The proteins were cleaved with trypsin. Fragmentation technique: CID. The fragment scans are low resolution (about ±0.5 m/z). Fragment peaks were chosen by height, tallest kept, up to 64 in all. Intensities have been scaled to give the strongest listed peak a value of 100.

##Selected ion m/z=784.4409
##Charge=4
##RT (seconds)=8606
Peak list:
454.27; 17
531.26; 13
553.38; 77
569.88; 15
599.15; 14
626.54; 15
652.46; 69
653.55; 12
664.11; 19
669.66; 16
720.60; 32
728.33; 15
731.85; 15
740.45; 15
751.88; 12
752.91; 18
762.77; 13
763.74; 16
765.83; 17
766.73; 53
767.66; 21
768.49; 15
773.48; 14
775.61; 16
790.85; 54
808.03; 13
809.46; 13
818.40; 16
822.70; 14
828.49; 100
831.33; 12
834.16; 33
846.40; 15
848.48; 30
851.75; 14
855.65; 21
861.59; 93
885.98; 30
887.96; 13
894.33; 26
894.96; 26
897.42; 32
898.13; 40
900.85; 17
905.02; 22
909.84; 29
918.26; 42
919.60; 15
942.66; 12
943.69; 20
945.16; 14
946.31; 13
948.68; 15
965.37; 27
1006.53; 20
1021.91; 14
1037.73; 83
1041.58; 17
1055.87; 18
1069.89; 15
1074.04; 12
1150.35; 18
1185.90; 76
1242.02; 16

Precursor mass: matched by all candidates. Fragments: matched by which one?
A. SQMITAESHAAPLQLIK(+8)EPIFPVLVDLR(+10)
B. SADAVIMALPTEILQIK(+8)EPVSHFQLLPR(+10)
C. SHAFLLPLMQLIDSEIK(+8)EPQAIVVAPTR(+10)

Answer: C, SHAFLLPLMQLIDSEIK(+8)EPQAIVVAPTR(+10).

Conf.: 99%
Fragment matches:
y15++: 828.49
b23+++ or b8-H2O+: 861.59
b18++: 1037.73
y5+: 553.38
b21++: 1185.90
y6+: 652.46
y21+++ or b21+++: 790.85
b25+++: 918.26
y13++: 720.60
y16++: 885.98
b15++: 848.48
b16++: 905.02
y12++: 664.11
b20++: 1150.35
y4+: 454.27
b13++: 740.45
b11++: 626.54
b10++: 569.88
y17++: 942.66
y6+ isotope: 653.55